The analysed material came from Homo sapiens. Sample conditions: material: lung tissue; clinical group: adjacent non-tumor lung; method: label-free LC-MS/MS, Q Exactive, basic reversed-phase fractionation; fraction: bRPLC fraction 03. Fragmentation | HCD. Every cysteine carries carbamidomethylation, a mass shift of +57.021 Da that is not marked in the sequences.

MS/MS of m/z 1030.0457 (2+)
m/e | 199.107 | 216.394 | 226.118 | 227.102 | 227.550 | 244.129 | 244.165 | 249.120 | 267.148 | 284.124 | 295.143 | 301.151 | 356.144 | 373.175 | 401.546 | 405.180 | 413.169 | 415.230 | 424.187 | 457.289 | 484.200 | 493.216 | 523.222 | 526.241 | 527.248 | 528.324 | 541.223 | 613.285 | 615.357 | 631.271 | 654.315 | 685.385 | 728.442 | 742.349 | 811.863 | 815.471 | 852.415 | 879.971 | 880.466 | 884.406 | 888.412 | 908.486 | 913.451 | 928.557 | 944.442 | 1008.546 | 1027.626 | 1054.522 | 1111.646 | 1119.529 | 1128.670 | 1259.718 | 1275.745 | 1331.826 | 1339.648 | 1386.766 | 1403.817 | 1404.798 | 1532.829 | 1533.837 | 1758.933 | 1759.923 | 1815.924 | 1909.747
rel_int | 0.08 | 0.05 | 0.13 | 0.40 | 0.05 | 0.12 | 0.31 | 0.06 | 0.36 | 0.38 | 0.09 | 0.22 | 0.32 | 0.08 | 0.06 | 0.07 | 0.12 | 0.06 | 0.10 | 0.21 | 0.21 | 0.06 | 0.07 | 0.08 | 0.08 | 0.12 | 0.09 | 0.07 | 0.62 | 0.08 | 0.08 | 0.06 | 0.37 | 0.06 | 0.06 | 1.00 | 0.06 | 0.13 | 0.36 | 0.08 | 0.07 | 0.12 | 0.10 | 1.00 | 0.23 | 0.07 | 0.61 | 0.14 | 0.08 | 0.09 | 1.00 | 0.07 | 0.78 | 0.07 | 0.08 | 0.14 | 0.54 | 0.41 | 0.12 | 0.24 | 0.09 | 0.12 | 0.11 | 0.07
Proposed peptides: {"(carb)-SLGPEEQFTVLSLSAGRPK": "secure"}
Calculated monoisotopic mass: 2058.0746 Da
Cleavages seen: 14 of 18
Protein match: Major vault protein (MVP, Q14764)
Position in protein: 488-506
Measured neutral mass: 2058.077 Da
Fragment ions:
815.47	y8
1128.67	y11
928.56	y9
1275.75	y12
615.36	y6
1027.63	y10
1403.82	y13
227.10	PE internal
284.12	GPE internal
728.44	y7
356.14	PEE internal
244.17	y2
301.15	b3
457.29	y4
484.20	PEEQ internal
1386.77	y13-NH3
226.12	b2-H2O
879.97	y16++
413.17	GPEE internal
244.13	b2
528.32	y5
908.49	y17++
1532.83	y14
1759.92	y16 isotope
1815.92	b17
1758.93	y16
527.25	b5
1111.65	y11-NH3
199.11	PE-CO internal
631.27	PEEQF internal
405.18	EQF internal